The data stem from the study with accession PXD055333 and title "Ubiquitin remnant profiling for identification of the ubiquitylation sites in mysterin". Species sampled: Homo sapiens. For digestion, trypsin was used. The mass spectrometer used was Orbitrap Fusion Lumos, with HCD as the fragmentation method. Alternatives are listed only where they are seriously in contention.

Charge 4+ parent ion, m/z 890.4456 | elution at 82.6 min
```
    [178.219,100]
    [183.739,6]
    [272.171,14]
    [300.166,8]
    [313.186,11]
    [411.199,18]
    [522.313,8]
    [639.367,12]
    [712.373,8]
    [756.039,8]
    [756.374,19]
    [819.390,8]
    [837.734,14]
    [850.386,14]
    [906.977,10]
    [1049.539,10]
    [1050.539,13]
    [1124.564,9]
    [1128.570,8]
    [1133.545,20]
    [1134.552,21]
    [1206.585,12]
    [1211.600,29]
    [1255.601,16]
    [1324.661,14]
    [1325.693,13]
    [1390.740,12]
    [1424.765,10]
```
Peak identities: 272.171: y2; 411.199: b4; 522.313: y4; 712.373: y13^2; 756.039: y21^3; 756.374: y21^3 13C; 1049.539: b8; 1050.539: y9-NH3; 1124.564: y10; 1133.545: y21^2; 1211.600: y11; 1255.601: y23^2; 1324.661: y12; 1390.740: b11
Peptide: GPQQPIWK(gg)PFPNQDSDSVVLSGTDSELHIPR (90%)
Molecular formula: C157H240N44O51
Calculated monoisotopic mass: 3557.7539 Da
Intensity explained: 45%
Bond coverage: 10 of 30
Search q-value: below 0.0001
Protein match: TRAF family member-associated NF-kappa-B activator (TANK, Q92844)
Protein positions: 364-394
Protein's organism: Homo sapiens
Order not shown by the fragments: G1-Q4, P5-K8, P9-F10, N12-V18, G22-L27, H28-I29, P30-R31